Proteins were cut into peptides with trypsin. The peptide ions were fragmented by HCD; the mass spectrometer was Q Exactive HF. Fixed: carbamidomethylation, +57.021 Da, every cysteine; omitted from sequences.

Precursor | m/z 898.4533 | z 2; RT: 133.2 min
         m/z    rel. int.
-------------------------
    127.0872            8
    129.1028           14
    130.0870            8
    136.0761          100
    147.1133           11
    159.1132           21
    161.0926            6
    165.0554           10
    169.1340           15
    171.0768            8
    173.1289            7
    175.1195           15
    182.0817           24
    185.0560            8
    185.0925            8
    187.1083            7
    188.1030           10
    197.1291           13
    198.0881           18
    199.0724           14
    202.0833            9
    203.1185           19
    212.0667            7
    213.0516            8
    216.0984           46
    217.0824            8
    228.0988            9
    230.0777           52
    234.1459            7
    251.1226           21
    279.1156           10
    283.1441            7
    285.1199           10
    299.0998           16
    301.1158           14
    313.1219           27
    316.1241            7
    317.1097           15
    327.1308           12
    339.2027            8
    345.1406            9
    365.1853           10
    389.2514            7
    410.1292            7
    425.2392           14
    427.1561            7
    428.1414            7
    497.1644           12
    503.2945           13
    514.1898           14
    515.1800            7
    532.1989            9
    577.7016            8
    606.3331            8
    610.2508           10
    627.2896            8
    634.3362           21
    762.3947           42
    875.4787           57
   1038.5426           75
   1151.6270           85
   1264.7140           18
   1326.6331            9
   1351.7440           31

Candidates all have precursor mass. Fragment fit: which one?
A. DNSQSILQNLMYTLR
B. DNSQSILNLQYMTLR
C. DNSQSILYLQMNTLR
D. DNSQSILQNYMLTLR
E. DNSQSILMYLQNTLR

DNSQSILYLQMNTLR, choice C. b and y ions that find a matching peak: 9 for A, 9 for B, 13 for C, 9 for D and 10 for E.

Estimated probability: 0.99
Fragment annotation:
imm. Y 136.0761
y1+ 175.1195
int SQ-CO 188.1030
int SQ-H2O 198.0881
a2+ 202.0833
b2-H2O+ 212.0667
b2-NH3+ 213.0516
int SQ 216.0984
b2+ 230.0777
b3-H2O+ 299.0998
b3+ 317.1097
y3+ 389.2514
b4-H2O+ 427.1561
b4-NH3+ 428.1414
y4+ 503.2945
b5-H2O+ 514.1898
b5-NH3+ 515.1800
b5+ 532.1989
y5+ 634.3362
y6+ 762.3947
y7+ 875.4787
y8+ 1038.5426
y9+ 1151.6270
y10+ 1264.7140
y11+ 1351.7440